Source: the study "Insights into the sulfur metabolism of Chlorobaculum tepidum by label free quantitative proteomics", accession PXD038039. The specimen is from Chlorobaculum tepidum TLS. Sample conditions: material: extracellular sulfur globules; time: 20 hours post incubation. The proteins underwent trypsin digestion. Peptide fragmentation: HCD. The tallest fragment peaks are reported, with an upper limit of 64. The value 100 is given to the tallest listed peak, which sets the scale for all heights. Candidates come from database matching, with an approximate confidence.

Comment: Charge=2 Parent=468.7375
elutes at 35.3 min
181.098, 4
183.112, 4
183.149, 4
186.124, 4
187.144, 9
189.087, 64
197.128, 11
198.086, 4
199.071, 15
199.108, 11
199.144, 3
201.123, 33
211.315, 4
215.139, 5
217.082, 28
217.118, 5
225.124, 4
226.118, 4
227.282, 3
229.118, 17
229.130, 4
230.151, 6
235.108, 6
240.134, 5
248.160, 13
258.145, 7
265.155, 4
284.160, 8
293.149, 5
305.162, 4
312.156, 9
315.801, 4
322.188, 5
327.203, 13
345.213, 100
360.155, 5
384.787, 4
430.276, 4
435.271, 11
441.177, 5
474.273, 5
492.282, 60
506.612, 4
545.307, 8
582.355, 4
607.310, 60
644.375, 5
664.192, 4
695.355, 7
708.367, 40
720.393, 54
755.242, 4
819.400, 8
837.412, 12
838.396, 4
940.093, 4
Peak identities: 248.16 (y2 +TK); 345.21 (y3 +P); 492.28 (y4 +F); 607.31 (y5 +D); 720.39 (y6 +L); 217.08 (b2 +DT); 230.15 (y2-H2O); 327.20 (y3-H2O); 474.27 (y4-H2O); 199.07 (b2-H2O); 312.16 (b3-H2O); 189.09 (a2); 181.10 (internal PT-H2O); 187.14 (internal TL-CO); 197.13 (internal TL-H2O); 199.11 (internal PT); 201.12 (internal LD-CO); 215.14 (internal TL); 229.12 (internal LD); 360.16 (internal DFP)
Likeliest peptide: DTLDFPTK
Probability correct: 0.99
Calculated monoisotopic mass: 935.4600 Da; Explained intensity: 70%; Bonds covered: 5 of 7; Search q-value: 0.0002; Taxon: Chlorobaculum tepidum